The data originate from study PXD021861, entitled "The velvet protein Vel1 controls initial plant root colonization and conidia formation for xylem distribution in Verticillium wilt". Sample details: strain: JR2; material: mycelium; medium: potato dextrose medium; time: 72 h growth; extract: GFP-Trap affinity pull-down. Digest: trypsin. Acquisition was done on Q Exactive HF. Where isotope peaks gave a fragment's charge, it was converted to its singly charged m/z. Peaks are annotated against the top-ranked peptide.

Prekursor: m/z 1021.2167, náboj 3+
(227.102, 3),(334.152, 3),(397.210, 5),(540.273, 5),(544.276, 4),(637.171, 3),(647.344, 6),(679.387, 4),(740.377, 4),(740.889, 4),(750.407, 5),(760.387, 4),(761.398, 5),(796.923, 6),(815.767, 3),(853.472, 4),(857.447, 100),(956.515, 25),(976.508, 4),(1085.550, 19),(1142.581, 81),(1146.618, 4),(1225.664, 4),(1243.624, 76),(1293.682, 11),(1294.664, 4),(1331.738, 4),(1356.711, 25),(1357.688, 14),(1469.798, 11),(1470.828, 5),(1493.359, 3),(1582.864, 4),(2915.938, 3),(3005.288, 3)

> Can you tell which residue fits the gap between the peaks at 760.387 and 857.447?
Peak-to-peak difference 97.060; matches proline (P), residue mass 97.053.

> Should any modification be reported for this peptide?
None to report.

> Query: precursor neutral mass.
M = (m/z − 1.00728) × 3 = 3060.628 Da.

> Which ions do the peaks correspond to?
{"internal EP": 227.102, "internal FW": 334.152, "internal LPEG": 397.210, "b6": 540.273, "internal PEGLF": 544.276, "b13 2+": 647.344, "b14 2+": 740.377, "b8": 750.407, "y6": 760.387, "b15 2+": 796.923, "b16 2+": 853.472, "y7": 857.447, "y8": 956.515, "b10": 976.508, "y9": 1085.550, "y10": 1142.581, "b12": 1146.618, "y11": 1243.624, "b13": 1293.682, "y12": 1356.711, "y13": 1469.798, "y14": 1582.864}

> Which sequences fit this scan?
APGGKEPLPEGLFWLLLTGEVPTEQQVR (0.99)

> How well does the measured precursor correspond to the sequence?
Error in ppm: 0.0 (calculated m/z 1021.2168).

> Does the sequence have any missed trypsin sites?
1 in total, after K5.